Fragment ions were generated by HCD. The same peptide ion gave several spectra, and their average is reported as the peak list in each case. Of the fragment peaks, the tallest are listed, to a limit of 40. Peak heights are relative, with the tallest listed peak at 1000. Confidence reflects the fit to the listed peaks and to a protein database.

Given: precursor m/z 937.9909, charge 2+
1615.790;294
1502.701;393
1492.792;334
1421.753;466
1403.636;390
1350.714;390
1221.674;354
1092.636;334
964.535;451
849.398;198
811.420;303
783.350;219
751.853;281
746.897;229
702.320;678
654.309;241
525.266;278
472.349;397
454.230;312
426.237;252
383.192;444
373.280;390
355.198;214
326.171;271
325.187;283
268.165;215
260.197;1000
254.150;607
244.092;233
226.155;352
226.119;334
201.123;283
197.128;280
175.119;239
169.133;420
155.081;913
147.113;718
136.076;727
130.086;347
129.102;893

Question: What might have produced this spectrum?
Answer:
  GPVEAAEEKTEFDVILK	0.99

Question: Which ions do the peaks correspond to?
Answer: 147.11 y1, 260.20 y2, 373.28 y3, 472.35 y4, 964.54 y8, 1092.64 y9, 1221.67 y10, 1350.71 y11, 1421.75 y12, 1492.79 y13, 746.90 y13²⁺, 811.42 y14²⁺, 155.08 b2, 254.15 b3, 383.19 b4, 454.23 b5, 525.27 b6, 654.31 b7, 783.35 b8, 1403.64 b13, 702.32 b13²⁺, 1502.70 b14, 751.85 b14²⁺, 1615.79 b15, 129.10 y1-H2O, 130.09 y1-NH3, 226.16 a3, 355.20 a4, 426.24 a5, 169.13 int PV-CO, 197.13 int PV, 326.17 int PVE

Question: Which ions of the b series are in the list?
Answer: b2, b3, b4, b5, b6, b7, b8, b13, b14 and b15.

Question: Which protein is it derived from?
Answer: Large ribosomal subunit protein bL12 (rplL, P0A7K2), residues 44 to 60.

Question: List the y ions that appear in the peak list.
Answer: y1, y2, y3, y4, y8, y9, y10, y11, y12, y13 and y14.